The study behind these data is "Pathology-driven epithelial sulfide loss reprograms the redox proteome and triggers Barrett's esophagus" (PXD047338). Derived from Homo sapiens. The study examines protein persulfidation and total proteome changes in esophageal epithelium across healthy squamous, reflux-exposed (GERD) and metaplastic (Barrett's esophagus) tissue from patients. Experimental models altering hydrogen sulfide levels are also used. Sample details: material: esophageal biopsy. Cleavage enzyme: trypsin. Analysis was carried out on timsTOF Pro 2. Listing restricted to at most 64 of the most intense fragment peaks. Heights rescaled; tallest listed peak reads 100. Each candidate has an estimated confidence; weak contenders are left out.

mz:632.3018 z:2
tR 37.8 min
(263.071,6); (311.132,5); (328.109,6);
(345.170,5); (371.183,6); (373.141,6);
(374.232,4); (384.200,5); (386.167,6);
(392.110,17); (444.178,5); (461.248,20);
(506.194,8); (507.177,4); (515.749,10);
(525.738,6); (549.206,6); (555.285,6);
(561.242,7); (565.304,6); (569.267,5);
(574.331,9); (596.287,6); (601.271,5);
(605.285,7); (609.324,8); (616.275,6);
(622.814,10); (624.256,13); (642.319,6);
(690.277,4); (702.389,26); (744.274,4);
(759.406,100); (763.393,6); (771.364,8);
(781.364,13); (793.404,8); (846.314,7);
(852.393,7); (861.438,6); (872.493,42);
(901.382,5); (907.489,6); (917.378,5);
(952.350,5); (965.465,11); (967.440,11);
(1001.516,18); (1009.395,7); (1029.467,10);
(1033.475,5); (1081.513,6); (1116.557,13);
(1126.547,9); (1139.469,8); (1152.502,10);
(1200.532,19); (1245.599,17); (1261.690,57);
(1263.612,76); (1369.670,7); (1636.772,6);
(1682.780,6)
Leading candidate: M[Oxidation]DELGAGIAQSR
Probability: 99%
Modified residues: oxidation on M1
Calculated mass: 1262.5925 Da
Bonds covered: 7 of 11
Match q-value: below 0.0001
Species: Homo sapiens
Neutral mass: 1262.589 Da
Order taken from the database: A6-G7, A9-R12
Peak annotations:
b2+: 263.071
b3+: 392.110
y4+: 461.248
y5+: 574.331
b7+: 690.277
y7+: 702.389
y8+: 759.406
y9+: 872.493
y11+: 1116.557